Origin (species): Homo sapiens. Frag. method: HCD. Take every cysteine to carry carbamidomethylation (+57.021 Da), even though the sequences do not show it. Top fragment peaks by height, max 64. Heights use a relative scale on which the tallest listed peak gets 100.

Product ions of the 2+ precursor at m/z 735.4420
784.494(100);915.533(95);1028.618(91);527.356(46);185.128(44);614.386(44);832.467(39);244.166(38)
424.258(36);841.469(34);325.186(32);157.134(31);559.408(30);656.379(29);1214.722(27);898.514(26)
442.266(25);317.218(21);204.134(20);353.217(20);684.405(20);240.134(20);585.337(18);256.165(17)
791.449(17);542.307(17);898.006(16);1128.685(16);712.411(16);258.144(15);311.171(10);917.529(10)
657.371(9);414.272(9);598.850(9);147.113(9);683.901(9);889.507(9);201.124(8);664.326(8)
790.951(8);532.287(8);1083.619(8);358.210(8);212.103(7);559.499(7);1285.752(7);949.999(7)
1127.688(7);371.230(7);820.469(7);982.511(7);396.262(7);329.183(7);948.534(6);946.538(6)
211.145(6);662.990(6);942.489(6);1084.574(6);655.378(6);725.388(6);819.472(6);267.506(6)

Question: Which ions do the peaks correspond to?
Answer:
y8: 784.49
y9: 915.53
y10: 1028.62
y5: 527.36
b2: 185.13
y6: 614.39
b5-H2O: 424.26
b4-H2O: 325.19
a2: 157.13
y12: 1214.72
y9-NH3: 898.51
b5: 442.27
y3: 317.22
y2: 204.13
int(ASV-H2O): 240.13
b3: 256.17
int(ASV): 258.14
a5: 414.27
y1: 147.11
int(LS): 201.12
y13: 1285.75
y11: 1127.69
int(LASV): 371.23
int(PI): 211.15

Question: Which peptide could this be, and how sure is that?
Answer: ALASVIMGLSPILGK - 0.99

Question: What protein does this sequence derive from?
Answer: Serine/threonine-protein phosphatase 2A 65 kDa regulatory subunit A alpha isoform (PPP2R1A, P30153), residues 344 to 358.

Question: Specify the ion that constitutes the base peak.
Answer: You are looking at y8 at m/z 784.494, which corresponds to the last 8 residues (GLSPILGK), charge 1+.